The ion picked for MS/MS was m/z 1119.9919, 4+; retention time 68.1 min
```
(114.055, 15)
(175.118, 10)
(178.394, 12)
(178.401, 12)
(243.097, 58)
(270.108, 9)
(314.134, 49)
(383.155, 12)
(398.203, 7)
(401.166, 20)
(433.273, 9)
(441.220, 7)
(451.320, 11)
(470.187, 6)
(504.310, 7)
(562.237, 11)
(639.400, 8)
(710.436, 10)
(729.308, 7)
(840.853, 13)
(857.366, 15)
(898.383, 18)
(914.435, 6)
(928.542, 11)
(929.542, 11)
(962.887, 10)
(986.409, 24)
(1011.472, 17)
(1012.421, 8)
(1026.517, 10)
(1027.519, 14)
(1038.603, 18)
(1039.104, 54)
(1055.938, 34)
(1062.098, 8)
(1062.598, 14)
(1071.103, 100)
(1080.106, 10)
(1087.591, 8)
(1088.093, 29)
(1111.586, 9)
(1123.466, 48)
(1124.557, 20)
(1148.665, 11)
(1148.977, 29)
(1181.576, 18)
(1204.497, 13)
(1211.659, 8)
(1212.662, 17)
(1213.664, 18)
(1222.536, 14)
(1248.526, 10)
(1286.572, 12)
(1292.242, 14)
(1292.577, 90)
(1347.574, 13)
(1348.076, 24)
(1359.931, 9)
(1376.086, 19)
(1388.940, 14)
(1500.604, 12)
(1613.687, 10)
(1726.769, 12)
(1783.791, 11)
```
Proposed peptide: [Acetyl]-AEASSDPGAEEREELLGPTAQWSVEDEEEAVHEQC[Carbamidomethyl]QHER [very high, 99%]
Elemental formula: C184H278N54O75S | Mass error: +1.4 ppm | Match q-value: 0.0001 | Protein: Lymphocyte-specific protein 1 (LSP1, P33241) | Protein's organism: Homo sapiens
Explained peaks:
- 114.06: b1
- 175.12: y1
- 243.10: b2
- 270.11: internal DPG
- 314.13: b3
- 383.16: b4-H2O
- 398.20: internal PTAQ
- 401.17: b4
- 441.22: y3
- 470.19: b5-H2O
- 562.24: y8^2+
- 729.31: y5
- 840.85: y13^2+
- 857.37: y6
- 962.89: y15^2+
- 986.41: y7
- 1012.42: y16^2+
- 1055.94: y17^2+
- 1123.47: y8
- 1148.98: y18^2+
- 1204.50: y19-NH3^2+
- 1222.54: y9
- 1248.53: y20^2+
- 1292.24: y33^3+
- 1347.57: y22^2+
- 1348.08: y22^2+ isotope
- 1376.09: y23^2+
- 1500.60: b14
- 1613.69: b15
- 1726.77: b16
- 1783.79: b17

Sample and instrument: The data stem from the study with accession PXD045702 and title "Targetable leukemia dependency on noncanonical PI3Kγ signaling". Species: Homo sapiens. Urea lysis, reduction/alkylation, LysC/trypsin digestion, TMTpro-18plex labelling, Fe-NTA phosphopeptide enrichment (mini-phos), StageTip desalting; nanoLC on Accucore C18 column, Orbitrap Fusion Lumos with FAIMSpro, high-resolution MS2. Recorded for this sample: extract: phosphopeptide enrichment (Fe-NTA). Digest: trypsin. The instrument in this experiment was Orbitrap Fusion Lumos; ions were fragmented by HCD.